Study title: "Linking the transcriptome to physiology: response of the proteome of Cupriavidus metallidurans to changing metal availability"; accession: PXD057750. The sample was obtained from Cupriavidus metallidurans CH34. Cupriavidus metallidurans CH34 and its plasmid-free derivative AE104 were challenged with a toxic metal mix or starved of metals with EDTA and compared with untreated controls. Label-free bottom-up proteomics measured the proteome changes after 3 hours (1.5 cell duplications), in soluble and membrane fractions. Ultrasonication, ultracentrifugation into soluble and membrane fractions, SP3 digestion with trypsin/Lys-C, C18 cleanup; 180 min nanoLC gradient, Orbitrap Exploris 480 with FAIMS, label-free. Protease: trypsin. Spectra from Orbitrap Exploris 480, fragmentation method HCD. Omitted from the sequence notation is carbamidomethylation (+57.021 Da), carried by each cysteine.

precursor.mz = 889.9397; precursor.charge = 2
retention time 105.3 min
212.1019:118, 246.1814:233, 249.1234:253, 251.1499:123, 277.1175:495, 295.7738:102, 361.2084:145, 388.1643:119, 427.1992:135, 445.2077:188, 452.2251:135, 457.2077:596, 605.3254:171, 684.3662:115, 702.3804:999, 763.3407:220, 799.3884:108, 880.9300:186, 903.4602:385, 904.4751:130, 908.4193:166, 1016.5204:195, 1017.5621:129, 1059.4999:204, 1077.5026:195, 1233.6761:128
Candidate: EFVSYHLSNPPFDVK
P(correct): 99%
Runners-up: n/a
Elemental formula: C84H119N19O24 | Calculated mass: 1777.8675 Da | Mass error: -1.5 ppm | Protein: DNA-directed RNA polymerase subunit beta (rpoB, Q1LI20) | Organism: Cupriavidus metallidurans | Specificity: one end was not made by the enzyme
Matched peaks:
212.1019:118 internal NP, 246.1814:233 y2, 249.1234:253 a2, 251.1499:123 internal HL, 277.1175:495 b2, 295.7738:102 ?, 361.2084:145 y3, 388.1643:119 internal SYH, 427.1992:135 ?, 445.2077:188 b4-H2O, 452.2251:135 y8²⁺, 457.2077:596 internal PPFD, 605.3254:171 y5, 684.3662:115 y6-H2O, 702.3804:999 y6, 763.3407:220 b6, 799.3884:108 y7-NH3, 880.9300:186 precursor-H2O²⁺, 903.4602:385 y8, 904.4751:130 ?, 908.4193:166 ?, 1016.5204:195 ?, 1017.5621:129 ?, 1059.4999:204 b9-H2O, 1077.5026:195 b9, 1233.6761:128 ?